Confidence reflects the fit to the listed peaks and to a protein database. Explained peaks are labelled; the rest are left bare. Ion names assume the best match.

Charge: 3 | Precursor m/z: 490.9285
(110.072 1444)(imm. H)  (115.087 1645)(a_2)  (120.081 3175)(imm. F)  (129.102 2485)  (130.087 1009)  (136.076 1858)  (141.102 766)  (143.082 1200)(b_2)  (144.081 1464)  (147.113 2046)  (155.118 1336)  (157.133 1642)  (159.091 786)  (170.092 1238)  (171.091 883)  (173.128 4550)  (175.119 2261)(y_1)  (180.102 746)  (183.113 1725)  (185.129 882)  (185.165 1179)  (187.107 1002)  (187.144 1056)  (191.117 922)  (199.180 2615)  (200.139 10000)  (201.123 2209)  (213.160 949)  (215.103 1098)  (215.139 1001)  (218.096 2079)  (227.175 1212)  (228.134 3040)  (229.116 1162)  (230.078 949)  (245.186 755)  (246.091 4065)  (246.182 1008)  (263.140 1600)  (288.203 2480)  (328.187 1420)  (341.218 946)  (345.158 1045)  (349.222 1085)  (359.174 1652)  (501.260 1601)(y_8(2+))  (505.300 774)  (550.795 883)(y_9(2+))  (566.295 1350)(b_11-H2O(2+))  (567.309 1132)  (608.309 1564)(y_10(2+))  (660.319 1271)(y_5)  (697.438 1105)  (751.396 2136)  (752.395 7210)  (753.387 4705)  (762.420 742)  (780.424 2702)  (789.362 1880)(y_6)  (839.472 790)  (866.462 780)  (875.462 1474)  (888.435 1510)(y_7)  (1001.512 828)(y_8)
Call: AAIDVLVEHNSFR
Probability: 99%
Precursor error: +0.7 ppm | Explained intensity: 18% | Cleavages seen: 8 of 12 | Protein: Elongator complex protein 1 (PSYICH_LOCUS13155, A0A9P0D8C5) | Location: 982-994 | Taxon: Psylliodes chrysocephalus | Neutral mass: 1469.764 Da | Residues the ladder does not order: H9-F12

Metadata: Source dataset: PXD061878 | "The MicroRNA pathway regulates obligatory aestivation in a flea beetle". Material from Psylliodes chrysocephalus was analysed. Recorded for this sample: material: whole body, adult females (pool of 4). Digestion: trypsin. How were the spectra acquired? On Q Exactive, using HCD.